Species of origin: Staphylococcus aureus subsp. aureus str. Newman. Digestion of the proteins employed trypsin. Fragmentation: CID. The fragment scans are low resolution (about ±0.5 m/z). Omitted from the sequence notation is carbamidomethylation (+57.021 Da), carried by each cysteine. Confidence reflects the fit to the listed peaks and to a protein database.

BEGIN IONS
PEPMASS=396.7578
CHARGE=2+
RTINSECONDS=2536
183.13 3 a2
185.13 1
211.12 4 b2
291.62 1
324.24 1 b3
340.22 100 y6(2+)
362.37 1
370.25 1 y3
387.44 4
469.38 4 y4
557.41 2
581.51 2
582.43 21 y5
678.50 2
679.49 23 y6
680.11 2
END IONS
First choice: IPIVNTK(+8), 99%
Modifications: a heavy SILAC label on K7
Precursor mass error: +1.8 ppm
Matched intensity: 90%
From protein: Transaldolase (NWMN_1672, A0A0H3K955)
Protein's organism: Staphylococcus aureus
Observed mass: 791.501 Da